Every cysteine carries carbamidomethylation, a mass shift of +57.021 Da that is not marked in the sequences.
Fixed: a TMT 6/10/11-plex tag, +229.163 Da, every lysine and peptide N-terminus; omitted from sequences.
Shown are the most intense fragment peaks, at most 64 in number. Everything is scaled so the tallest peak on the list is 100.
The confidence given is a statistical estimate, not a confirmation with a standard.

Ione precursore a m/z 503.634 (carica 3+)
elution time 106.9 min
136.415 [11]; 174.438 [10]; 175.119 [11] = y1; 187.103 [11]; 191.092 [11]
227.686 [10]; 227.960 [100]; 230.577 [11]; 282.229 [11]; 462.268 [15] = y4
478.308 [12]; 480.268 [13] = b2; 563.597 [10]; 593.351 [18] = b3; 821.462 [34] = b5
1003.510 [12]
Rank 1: SYLLDLLSSIR
How sure: 0.99
Modified residues: only the fixed ones | Elemental formula: C66[13C]4H118N15[15N]O20 | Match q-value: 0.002 | Observed mass: 1507.880 Da | Order taken from the database: S1-Y2, L4-D5, S8-I10

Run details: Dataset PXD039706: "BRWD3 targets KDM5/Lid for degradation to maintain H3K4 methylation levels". In terms of species, the sample is from Drosophila melanogaster. Enzymatic digestion was performed using trypsin. Peptides were fragmented with HCD and the spectra were recorded on Orbitrap Fusion.